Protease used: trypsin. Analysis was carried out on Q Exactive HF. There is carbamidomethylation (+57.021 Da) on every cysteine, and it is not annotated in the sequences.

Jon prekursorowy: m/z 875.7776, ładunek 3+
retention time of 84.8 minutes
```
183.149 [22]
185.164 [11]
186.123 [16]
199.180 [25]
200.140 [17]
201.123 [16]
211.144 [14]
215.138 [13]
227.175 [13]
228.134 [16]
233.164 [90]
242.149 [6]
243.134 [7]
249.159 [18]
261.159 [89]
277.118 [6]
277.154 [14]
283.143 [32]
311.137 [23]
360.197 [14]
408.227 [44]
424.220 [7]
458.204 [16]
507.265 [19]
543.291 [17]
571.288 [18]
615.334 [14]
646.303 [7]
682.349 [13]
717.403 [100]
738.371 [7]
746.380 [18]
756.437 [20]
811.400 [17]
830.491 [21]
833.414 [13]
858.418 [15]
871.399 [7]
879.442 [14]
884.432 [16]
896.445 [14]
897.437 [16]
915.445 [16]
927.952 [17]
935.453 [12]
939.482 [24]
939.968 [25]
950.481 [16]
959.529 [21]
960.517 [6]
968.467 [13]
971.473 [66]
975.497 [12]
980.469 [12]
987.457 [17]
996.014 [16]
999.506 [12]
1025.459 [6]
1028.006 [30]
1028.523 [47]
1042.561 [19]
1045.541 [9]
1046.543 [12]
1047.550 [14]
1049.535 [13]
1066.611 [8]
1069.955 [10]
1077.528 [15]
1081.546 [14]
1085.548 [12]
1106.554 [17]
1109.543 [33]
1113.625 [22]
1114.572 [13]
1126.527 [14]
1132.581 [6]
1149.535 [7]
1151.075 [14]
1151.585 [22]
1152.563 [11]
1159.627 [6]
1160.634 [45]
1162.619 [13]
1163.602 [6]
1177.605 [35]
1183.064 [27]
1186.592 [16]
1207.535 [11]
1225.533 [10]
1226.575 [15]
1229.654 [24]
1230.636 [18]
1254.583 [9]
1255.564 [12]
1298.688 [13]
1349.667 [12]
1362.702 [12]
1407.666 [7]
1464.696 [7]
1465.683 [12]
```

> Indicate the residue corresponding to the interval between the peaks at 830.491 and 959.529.
The gap is 129.038, which matches glutamate (E), residue mass 129.043.

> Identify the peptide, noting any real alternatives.
- LFFYISSFEEGKAM(+15.99)ELPIFGQR, 0.99

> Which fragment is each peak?
717.403 y(6) | 233.164 a(2) | 261.159 b(2) | 971.473 y(17)++ | 408.227 b(3) | 1177.605 y(10) | 1109.543 y(19)++ | 1028.006 y(18)++ | 1183.064 y(20)++ | 1151.585 y(20)-CH4SO++ iso1 | 830.491 y(7) | 959.529 y(8) | 507.265 y(4) | 1042.561 y(9)-CH4SO | 746.380 y(13)++ | 571.288 b(4) | 927.952 y(16)++ | 543.291 a(4) | 1106.554 y(9) | 996.014 y(18)-CH4SO++ | 458.204 int(FFY) | 884.432 y(15)++ | 360.197 y(3) | 1151.075 y(20)-CH4SO++ | 1362.702 y(12) | 424.220 int(FYI)

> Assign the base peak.
At m/z 717.403 the ion is y(6), which denotes the last 6 residues (PIFGQR), charge 1+.

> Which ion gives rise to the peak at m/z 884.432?
m/z 884.432 is assigned as y(15)++, that is, the last 15 residues (FEEGKAMELPIFGQR), charge 2+.

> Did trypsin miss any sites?
1 in total, after K12.